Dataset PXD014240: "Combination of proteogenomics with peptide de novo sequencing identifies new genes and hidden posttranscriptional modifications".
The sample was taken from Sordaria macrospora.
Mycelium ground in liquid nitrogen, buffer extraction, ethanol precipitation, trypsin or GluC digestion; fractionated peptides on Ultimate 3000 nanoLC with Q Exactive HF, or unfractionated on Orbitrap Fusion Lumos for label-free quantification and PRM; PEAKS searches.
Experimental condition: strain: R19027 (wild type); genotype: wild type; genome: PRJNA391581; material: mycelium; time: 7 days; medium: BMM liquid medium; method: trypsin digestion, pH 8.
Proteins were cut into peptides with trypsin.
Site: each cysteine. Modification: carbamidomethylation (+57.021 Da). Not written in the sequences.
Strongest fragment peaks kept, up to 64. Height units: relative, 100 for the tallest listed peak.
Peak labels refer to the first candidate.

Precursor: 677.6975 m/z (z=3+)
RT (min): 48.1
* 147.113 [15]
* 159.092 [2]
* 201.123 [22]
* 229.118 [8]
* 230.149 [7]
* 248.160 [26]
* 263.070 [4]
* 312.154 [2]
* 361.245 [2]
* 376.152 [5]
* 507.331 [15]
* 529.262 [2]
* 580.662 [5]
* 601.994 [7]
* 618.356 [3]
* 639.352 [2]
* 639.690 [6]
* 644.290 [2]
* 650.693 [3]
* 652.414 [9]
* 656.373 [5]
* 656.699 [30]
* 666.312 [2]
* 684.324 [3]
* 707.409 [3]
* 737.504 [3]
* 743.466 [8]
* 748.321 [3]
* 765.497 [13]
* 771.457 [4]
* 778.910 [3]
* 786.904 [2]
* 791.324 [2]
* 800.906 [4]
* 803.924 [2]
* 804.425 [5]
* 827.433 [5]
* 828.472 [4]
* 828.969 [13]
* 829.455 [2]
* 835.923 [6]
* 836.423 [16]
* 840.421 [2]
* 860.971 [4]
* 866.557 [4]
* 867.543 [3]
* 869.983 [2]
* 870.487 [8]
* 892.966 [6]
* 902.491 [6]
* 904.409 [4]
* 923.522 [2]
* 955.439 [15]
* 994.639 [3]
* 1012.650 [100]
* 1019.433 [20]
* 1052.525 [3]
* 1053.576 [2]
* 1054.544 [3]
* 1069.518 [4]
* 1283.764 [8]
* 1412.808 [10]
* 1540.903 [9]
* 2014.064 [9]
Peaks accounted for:
mz,ion
147.113,y1
201.123,a2
229.118,b2
230.149,y2-18
248.160,y2
263.070,int. M(+15.99)D
312.154,b3-64
361.245,y3
376.152,b3
639.352,y17^3+
743.466,y7
748.321,b6
828.472,y15^2+
835.923,b15^2+
904.409,b8
955.439,b9-64
994.639,y9-18
1012.650,y9
1019.433,b9
1283.764,y12
1412.808,y13
1540.903,y14
Best candidate: DLM(+15.99)DKEGVDLRPTIAITK 0.99
Mass error: -0.6 ppm
Intensity explained: 55%
Bond coverage: 12 of 17
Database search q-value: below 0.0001
Taxon: Sordaria macrospora
Neutral mass: 2030.071 Da
Order not fixed by the main ion series: G7-V8, L10-R11, P12-A15